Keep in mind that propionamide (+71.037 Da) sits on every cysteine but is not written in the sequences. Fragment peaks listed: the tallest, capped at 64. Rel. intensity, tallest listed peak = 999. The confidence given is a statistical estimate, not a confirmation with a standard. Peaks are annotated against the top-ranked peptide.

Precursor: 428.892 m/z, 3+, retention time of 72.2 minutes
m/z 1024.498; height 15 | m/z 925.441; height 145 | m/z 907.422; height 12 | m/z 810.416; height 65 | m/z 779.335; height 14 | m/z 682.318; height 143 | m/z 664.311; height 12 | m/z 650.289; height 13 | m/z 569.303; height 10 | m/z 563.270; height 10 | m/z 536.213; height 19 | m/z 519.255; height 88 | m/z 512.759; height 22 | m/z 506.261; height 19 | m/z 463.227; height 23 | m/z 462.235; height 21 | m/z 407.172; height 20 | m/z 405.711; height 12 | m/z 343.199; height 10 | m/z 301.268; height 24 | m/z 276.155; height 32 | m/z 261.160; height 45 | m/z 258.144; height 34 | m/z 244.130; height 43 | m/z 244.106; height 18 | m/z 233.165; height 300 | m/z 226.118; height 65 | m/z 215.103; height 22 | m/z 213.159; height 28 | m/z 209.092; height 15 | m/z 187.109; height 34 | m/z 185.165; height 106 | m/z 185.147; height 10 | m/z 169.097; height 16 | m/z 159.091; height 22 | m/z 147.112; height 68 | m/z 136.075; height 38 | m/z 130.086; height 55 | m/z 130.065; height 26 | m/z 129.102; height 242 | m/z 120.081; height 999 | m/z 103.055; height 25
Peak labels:
120.081: immonium F
233.165: a2+
129.102: y1-H2O+
925.441: y7+
682.318: y5+
185.165: internal LV-CO
519.255: y4+
147.112: y1+
810.416: y6+
130.086: y1-NH3+
261.160: b2+
244.130: internal DK
136.075: immonium Y
187.109: internal VD-CO
258.144: y2-H2O+
276.155: y2+
213.159: internal LV
463.227: y7++
512.759: y8++
215.103: internal VD
159.091: immonium W
462.235: y3+
407.172: internal YGW
506.261: internal VDKY
536.213: internal YGWE
244.106: internal GW
907.422: y7-H2O+
664.311: y5-H2O+
405.711: y6++
343.199: internal VDK
569.303: y9++
Ranking:
  FLVDKYGWEK, probability 0.99
Modified residues: none
Formula: C63H89N13O16
Theoretical neutral mass: 1283.6550 Da
Cleavages seen: 9 of 9
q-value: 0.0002
Protein: Tr-type G domain-containing protein (PANT1444_LOCUS1157, A0A7S0E0A0)
Precursor neutral mass: 1283.654 Da
Residues the ladder does not order: none

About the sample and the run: Recorded for this sample: method: Q Exactive HF. Protease used: trypsin. Peptide fragmentation: HCD.